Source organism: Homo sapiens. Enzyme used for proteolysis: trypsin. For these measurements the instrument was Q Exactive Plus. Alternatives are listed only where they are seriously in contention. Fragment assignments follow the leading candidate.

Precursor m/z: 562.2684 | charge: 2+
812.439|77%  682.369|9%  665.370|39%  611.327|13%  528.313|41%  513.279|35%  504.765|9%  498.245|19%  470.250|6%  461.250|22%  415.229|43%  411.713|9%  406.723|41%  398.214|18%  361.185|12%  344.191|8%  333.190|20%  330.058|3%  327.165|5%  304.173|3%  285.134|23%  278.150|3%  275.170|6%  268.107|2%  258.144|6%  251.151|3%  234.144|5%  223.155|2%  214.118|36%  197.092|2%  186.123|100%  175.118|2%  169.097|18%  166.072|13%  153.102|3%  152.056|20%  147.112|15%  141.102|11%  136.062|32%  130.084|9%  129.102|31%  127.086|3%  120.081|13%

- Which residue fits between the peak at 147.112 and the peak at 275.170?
  The gap is 128.058, which matches glutamine (Q), residue mass 128.059.

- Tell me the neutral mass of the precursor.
  1122.522 Da; that is (m/z − 1.00728) times 2.

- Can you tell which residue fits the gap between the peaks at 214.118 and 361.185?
  The difference is 147.067, which corresponds to phenylalanine (F), residue mass 147.068.

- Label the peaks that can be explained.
  147.112: y1 +K; 275.170: y2 +Q; 214.118: b2 +NV; 361.185: b3 +F; 498.245: b4 +H; 611.327: b5 +I; 682.369: b6 +A; 129.102: y1-H2O; 130.084: y1-NH3; 258.144: y2-NH3; 344.191: y3-H3PO4; 415.229: y4-H3PO4; 528.313: y5-H3PO4; 665.370: y6-H3PO4; 812.439: y7-H3PO4; 406.723: y7-H3PO4(2+); 197.092: b2-NH3; 186.123: a2; 333.190: a3; 470.250: a4; 513.279: precursor-H3PO4(2+); 223.155: HI-CO internal; 251.151: HI internal; 285.134: FH internal; 398.214: FHI internal; 120.081: imm F

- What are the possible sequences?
  NVFHIAS[Phospho]QK
Confidence: almost certain, 99%

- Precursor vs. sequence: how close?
  Taking 562.2684 as the calculated m/z, the error equals -0.1 ppm.

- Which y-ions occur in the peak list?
  y1 and y2.

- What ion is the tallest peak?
  m/z 186.123 is due to a2, that is, the first 2 residues (NV), charge 1+, minus CO.

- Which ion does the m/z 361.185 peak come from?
  Assignment for m/z 361.185: b3, i.e. the first 3 residues (NVF), charge 1+.